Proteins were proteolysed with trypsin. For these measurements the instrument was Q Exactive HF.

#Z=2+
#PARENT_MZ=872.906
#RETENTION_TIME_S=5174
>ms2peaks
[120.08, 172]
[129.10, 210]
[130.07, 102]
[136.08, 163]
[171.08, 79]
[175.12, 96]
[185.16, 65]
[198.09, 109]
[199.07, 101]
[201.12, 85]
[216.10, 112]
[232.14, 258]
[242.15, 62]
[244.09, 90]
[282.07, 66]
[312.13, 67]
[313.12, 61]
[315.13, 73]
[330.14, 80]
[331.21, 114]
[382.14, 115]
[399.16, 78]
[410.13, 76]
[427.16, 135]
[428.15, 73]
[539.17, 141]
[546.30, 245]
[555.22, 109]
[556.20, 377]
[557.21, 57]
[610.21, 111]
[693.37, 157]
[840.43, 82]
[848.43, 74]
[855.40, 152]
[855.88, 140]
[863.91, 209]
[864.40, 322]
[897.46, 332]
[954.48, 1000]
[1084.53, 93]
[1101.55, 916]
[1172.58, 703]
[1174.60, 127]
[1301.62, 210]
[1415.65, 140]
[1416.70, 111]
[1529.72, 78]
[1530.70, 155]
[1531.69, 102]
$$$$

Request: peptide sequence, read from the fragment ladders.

The precursor appears at m/z 872.906 with charge 2+; its neutral mass is 1743.797 Da.

y ions, from the C-terminus, starting at water plus a proton (19.018):
y1 175.12: +156.10 = R
y2 232.14: +57.02 = G
y3 331.21: +99.07 = V
y5 546.30: +215.09 = a gap consistent with N + T, or Q + S
y6 693.37: +147.07 = F
y7 840.43: +147.06 = F
y8 897.46: +57.03 = G
y9 954.48: +57.02 = G
y10 1101.55: +147.07 = F
y11 1172.58: +71.03 = A
y12 1301.62: +129.04 = E
y13 1415.65: +114.03 = N
The last y ion falls 329.15 short of MH+, which corresponds to a gap (residues unknown)

b fragments, read from the N-terminus, starting with one proton (1.007):
b2 216.10: +215.09 = a gap consistent with N + T, or Q + S
b3 330.14: +114.04 = N

These steps get as far as {215.09}NNEAFGGFF{215.09}VGR, leaving the gaps open.

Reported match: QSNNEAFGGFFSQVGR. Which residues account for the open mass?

Gap 215.09 -> QS (215.091)
Gap 215.09 -> SQ (215.091)
Total: 1743.796 Da calculated, 1743.797 Da from the precursor.

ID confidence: 99%
Assigned peaks:
mz,ion
120.08,imm(F)
175.12,y1
198.09,b2-H2O
199.07,b2-NH3
216.10,b2
232.14,y2
244.09,internal NE
312.13,b3-H2O
313.12,b3-NH3
315.13,internal NEA
330.14,b3
331.21,y3
427.16,b4-NH3
546.30,y5
555.22,b5-H2O
556.20,b5-NH3
693.37,y6
840.43,y7
863.91,prec-H2O²⁺
864.40,prec-NH3²⁺
897.46,y8
954.48,y9
1084.53,y10-NH3
1101.55,y10
1172.58,y11
1301.62,y12
1415.65,y13
1529.72,y14